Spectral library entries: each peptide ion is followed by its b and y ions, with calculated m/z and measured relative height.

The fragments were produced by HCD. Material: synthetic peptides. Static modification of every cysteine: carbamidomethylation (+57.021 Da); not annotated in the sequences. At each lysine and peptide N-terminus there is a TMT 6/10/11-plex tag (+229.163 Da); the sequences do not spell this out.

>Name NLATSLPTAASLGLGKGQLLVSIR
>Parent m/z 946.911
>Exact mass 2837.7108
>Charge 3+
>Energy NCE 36
Product m/z  rel. int.  annotation
175.119  323  y1+
288.203  52  y2+
344.213  427  b1+
375.235  187  y3+
457.297  406  b2+
474.303  94  y4+
528.334  437  b3+
587.388  83  y5+
621.908  42  y9++
629.382  291  b4+
650.419  156  y10++
700.472  73  y6+
706.961  104  y11++
716.414  541  b5+
735.472  250  y12++
792.014  114  y13++
829.498  947  b6+
835.530  177  y14++
871.049  114  y15++
885.552  239  y8+
906.567  104  y16++
926.551  52  b7+
957.091  42  y17++
977.591  146  b16++
1005.617  999  y18++
1006.101  739  b17++
1027.599  73  b8+
1062.159  156  y19++
1070.130  83  b18++
1098.636  73  b9+
1105.675  208  y20++
1126.673  114  b19++
1156.199  302  y21++
1169.673  94  b10+
1183.215  135  b20++
1191.718  302  y22++
1232.749  104  b21++
1242.810  52  y9+
1248.260  135  y23++
1256.705  62  b11+
1276.265  62  b22++
1299.831  239  y10+
1332.807  83  b23++
1369.789  31  b12+
1412.915  62  y11+
1426.810  42  b13+
1469.937  281  y12+
1539.894  21  b14+
1583.021  73  y13+
1596.916  10  b15+
1670.053  104  y14+
1741.090  62  y15+
1812.127  21  y16+
1913.175  21  y17+
$$$$

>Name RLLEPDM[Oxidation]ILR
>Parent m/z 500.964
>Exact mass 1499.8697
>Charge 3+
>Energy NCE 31
Product m/z  rel. int.  annotation
175.119  450  y1+
193.639  60  b1++
250.181  40  b2++
288.203  50  y2+
306.723  60  b3++
371.245  859  b4++
380.705  170  y6++
386.271  20  b1+
401.287  60  y3+
419.771  50  b5++
477.285  999  b6++
550.802  280  b7++
607.344  220  b8++
612.439  10  b3+
663.349  50  y5+
663.886  120  b9++
741.482  60  b4+
760.402  290  y6+
889.445  20  y7+
953.562  20  b6+
1100.597  20  b7+
1213.681  10  b8+
$$$$

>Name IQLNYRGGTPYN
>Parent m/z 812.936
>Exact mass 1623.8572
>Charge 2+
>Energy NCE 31
Product m/z  rel. int.  annotation
133.061  50  y1+
296.124  120  y2+
343.254  969  b1+
393.177  609  y3+
471.313  519  b2+
509.306  270  b6++
537.817  60  b7++
566.327  70  b8++
584.397  280  b3+
616.851  340  b9++
665.377  110  b10++
698.440  310  b4+
746.909  959  b11++
861.503  220  b5+
927.432  120  y8+
1017.604  140  b6+
1041.475  300  y9+
1154.559  390  y10+
1232.695  370  b9+
1282.617  999  y11+
$$$$

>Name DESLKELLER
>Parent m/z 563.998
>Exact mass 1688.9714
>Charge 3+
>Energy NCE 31
Product m/z  rel. int.  annotation
175.119  649  y1+
304.162  20  y2+
345.197  110  b1+
417.246  30  y3+
474.240  80  b2+
508.819  40  y6++
516.310  140  b5++
530.330  170  y4+
561.272  50  b3+
565.361  30  y7++
580.832  509  b6++
608.877  170  y8++
637.374  410  b7++
659.372  20  y5+
673.398  220  y9++
693.916  380  b8++
758.437  999  b9++
$$$$

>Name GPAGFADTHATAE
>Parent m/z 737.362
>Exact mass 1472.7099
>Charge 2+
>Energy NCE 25
Product m/z  rel. int.  annotation
148.060  10  y1+
219.098  20  y2+
287.192  20  b1+
391.182  50  y4+
542.275  529  b9++
577.793  999  b10++
628.317  999  b11++
629.289  210  y6+
659.371  30  b5+
663.836  789  b12++
730.409  30  b6+
845.435  340  b7+
946.483  120  b8+
1083.542  60  b9+
1154.579  20  b10+
$$$$

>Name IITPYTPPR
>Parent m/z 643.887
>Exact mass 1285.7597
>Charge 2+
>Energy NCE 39
Product m/z  rel. int.  annotation
175.119  300  y1+
272.172  80  y2+
343.254  999  b1+
369.224  450  y3+
456.338  629  b2+
470.272  70  y4+
557.386  789  b3+
633.336  40  y5+
730.388  400  y6+
817.502  270  b5+
831.436  310  y7+
918.550  260  b6+
944.520  529  y8+
$$$$

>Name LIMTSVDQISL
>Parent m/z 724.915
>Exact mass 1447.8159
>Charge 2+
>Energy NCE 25
Product m/z  rel. int.  annotation
132.102  83  y1+
219.134  708  y2+
332.218  83  y3+
456.338  42  b2+
587.379  125  b3+
688.427  250  b4+
775.459  333  b5+
874.527  541  b6+
989.554  291  b7+
1117.612  999  b8+
1230.697  375  b9+
$$$$

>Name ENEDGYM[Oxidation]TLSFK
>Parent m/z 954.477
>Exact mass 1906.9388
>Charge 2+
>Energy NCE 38
Product m/z  rel. int.  annotation
359.213  699  b1+
376.276  899  y1+
473.256  290  b2+
523.344  470  y2+
602.298  300  b3+
610.376  619  y3+
717.325  999  b4+
723.460  380  y4+
774.347  240  b5+
824.508  190  y5+
937.410  280  b6+
971.543  20  y6+
1084.445  20  b7+
1185.493  10  b8+
1191.628  30  y8+
$$$$

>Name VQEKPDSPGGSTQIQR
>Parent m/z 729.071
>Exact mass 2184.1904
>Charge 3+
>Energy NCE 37
Product m/z  rel. int.  annotation
175.119  250  y1+
303.178  33  y2+
329.239  166  b1+
416.262  33  y3+
457.297  100  b2+
472.302  216  b4++
544.320  17  y4+
578.342  999  b6++
586.340  166  b3+
621.858  133  b7++
645.368  33  y5+
698.895  33  b9++
727.406  50  b10++
732.400  17  y6+
770.922  67  b11++
800.436  67  y13++
821.446  50  b12++
846.443  83  y8+
864.958  33  y14++
885.475  117  b13++
928.987  83  y15++
942.017  17  b14++
943.496  183  y9+
1006.047  67  b15++
1030.528  599  y10+
1145.555  33  y11+
1155.677  33  b6+
1242.607  183  y12+
$$$$

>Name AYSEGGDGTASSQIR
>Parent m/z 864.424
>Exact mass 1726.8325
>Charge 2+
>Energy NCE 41
Product m/z  rel. int.  annotation
175.119  719  y1+
288.203  120  y2+
301.207  949  b1+
416.262  70  y3+
464.271  450  b2+
503.294  90  y4+
551.303  260  b3+
590.326  100  y5+
661.363  90  y6+
680.345  290  b4+
737.367  140  b5+
762.410  30  y7+
794.388  120  b6+
819.432  999  y8+
909.415  340  b7+
934.459  40  y9+
966.437  160  b8+
991.480  40  y10+
1048.502  220  y11+
1067.484  110  b9+
1138.521  60  b10+
1177.544  50  y12+
1225.553  30  b11+
1264.576  110  y13+
1312.585  20  b12+
1427.640  80  y14+
1440.644  10  b13+
$$$$

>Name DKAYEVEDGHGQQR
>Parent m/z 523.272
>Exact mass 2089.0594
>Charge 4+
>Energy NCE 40
Product m/z  rel. int.  annotation
175.119  150  y1+
303.178  60  y2+
313.162  330  y5++
341.673  160  y6++
345.197  90  b1+
351.731  60  b2++
387.250  220  b3++
399.186  60  y7++
431.236  90  y3+
463.707  10  y8++
468.781  330  b4++
488.258  949  y4+
513.242  20  y9++
533.303  999  b5++
534.944  20  b10+++
553.951  30  b11+++
582.837  270  b6++
625.316  90  y5+
639.323  20  b13+++
647.358  170  b7++
682.338  130  y6+
704.872  340  b8++
733.382  230  b9++
773.492  10  b3+
797.365  80  y7+
926.407  50  y8+
1025.476  20  y9+
1065.598  20  b5+
$$$$

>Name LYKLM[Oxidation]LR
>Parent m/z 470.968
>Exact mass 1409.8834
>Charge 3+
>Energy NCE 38
Product m/z  rel. int.  annotation
175.119  999  y1+
288.203  160  y2+
343.254  200  b1+
432.291  829  b3++
453.294  20  y5++
488.833  529  b4++
506.318  40  b2+
534.826  20  y6++
562.351  130  b5++
618.893  40  b6++
905.580  10  y5+
$$$$